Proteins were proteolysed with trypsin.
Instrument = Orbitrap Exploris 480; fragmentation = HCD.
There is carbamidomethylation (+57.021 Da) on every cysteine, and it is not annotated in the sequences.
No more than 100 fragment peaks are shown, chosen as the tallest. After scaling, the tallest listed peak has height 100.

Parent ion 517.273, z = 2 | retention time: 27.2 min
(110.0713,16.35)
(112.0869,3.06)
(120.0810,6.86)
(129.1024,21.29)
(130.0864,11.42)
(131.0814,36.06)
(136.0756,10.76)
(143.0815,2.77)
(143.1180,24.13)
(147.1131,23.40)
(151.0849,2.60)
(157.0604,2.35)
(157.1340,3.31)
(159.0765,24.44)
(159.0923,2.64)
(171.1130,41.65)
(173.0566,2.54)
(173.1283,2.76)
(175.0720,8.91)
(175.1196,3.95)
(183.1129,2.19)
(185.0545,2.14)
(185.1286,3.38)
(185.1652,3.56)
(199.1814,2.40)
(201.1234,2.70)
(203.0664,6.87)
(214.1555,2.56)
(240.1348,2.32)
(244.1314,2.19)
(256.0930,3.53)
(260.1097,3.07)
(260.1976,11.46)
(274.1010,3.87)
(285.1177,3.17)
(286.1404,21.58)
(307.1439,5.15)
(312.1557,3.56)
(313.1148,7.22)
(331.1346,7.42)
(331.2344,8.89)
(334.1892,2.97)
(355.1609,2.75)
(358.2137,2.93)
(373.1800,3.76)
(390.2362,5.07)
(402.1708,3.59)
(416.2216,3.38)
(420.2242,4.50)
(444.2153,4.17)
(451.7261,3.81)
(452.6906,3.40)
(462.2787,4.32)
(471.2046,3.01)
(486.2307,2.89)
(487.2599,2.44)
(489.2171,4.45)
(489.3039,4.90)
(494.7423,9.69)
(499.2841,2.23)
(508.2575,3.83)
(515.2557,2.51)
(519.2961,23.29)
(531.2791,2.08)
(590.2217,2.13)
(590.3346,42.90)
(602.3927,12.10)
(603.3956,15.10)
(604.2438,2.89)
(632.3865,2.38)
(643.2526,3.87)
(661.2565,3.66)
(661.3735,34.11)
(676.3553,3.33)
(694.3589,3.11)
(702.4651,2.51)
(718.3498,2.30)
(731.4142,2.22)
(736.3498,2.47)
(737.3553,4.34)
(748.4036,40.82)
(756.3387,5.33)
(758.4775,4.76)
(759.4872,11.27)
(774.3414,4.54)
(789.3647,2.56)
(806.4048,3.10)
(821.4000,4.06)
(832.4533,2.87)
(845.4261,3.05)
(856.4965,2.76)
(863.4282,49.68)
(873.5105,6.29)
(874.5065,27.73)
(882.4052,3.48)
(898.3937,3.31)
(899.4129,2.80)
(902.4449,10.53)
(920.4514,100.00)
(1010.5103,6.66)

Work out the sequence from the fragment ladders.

Neutral mass 1032.531 Da (precursor m/z 517.273, 2+).

y ions read from the C-terminal end; the starting point is water plus a proton (19.018):
y1 147.1131: +128.0953 = K
y2 260.1976: +113.0845 = L/I
y3 331.2344: +71.0368 = A
y4 462.2787: +131.0443 = M
y5 519.2961: +57.0174 = G
y6 590.3346: +71.0385 = A
y7 661.3735: +71.0389 = A
y8 748.4036: +87.0301 = S
y9 863.4282: +115.0246 = D
y10 920.4514: +57.0232 = G
Intact peptide (MH+) less the final y ion: 113.09 = L/I

b ladder from the N-terminus, baseline proton = 1.007:
b2 171.1130: +170.1057 = a gap that could be A + V, or G + L/I
b3 286.1404: +115.0274 = D
b ion 774.3414: +488.2010 = a gap (residues unknown)
MH+ less water exceeds the last b ion by 241.19, corresponding to a gap that could be K + L/I

The match is LGDSAAGMAIK (calculated mass 1032.527 Da). These steps cannot tell L from I.

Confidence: 0.99
Assignments:
129.1024	y1-H2O
130.0864	y1-NH3
131.0814	internal-SA-CO
143.0815	internal-AA
143.1180	a2
147.1131	y1
157.1340	internal-AI-CO
159.0765	internal-SA
171.1130	b2
173.0566	internal-GD
175.0720	internal-DS-CO
185.0545	internal-DS-H2O
185.1286	internal-AI
203.0664	internal-DS
260.1976	y2
286.1404	b3
331.2344	y3
355.1609	b4-H2O
451.7261	y10-H2O^2+
462.2787	y4
519.2961	y5
590.3346	y6
661.3735	y7
748.4036	y8
756.3387	b9-H2O
774.3414	b9
845.4261	y9-H2O
863.4282	y9
902.4449	y10-H2O
920.4514	y10